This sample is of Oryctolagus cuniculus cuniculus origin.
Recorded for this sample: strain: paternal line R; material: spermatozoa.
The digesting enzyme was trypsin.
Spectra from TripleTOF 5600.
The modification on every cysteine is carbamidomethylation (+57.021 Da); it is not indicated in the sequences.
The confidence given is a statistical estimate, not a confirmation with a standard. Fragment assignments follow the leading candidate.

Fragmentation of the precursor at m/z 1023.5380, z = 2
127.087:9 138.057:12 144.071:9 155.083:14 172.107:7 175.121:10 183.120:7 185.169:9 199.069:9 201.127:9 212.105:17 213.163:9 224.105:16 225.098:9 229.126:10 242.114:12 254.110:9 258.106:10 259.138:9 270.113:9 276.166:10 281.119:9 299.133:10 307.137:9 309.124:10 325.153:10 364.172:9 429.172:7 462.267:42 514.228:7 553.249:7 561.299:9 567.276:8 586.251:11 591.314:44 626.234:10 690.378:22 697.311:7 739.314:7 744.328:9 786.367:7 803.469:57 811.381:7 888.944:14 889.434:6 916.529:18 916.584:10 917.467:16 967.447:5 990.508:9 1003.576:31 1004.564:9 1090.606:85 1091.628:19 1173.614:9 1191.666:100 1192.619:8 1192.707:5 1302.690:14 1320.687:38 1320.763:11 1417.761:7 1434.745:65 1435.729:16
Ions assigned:
- y1+ +R, 175.121
- y2+ +T, 276.166
- y4+ +SV, 462.267
- y5+ +E, 591.314
- y6+ +V, 690.378
- y7+ +L, 803.469
- y8+ +I, 916.529
- y9+ +S, 1003.576
- y10+ +S, 1090.606
- y11+ +T, 1191.666
- y12+ +E, 1320.687
- y13+ +N, 1434.745
- y17++, 888.944
- y18++ +G, 917.467
- b2+ +LV, 213.163
- y2-NH3+, 259.138
- y12-H2O+, 1302.690
- a2+, 185.169
- GP-CO internal, 127.087
- GP internal, 155.083
- GPG internal, 212.105
- PGS-H2O internal, 224.105
- PGS internal, 242.114
- GPGS internal, 299.133
- PGSTNE internal, 586.251
Proposed peptide: LVGPGSTNETSSILVESVTR - firm, 99%
Modified residues: none
Chemical formula: C86H148N24O33
Calculated monoisotopic mass: 2045.0641 Da
Mass error: -1.3 ppm
Species: Oryctolagus cuniculus
Residues whose order the peaks leave open: L1-V2, P4-T7, S17-V18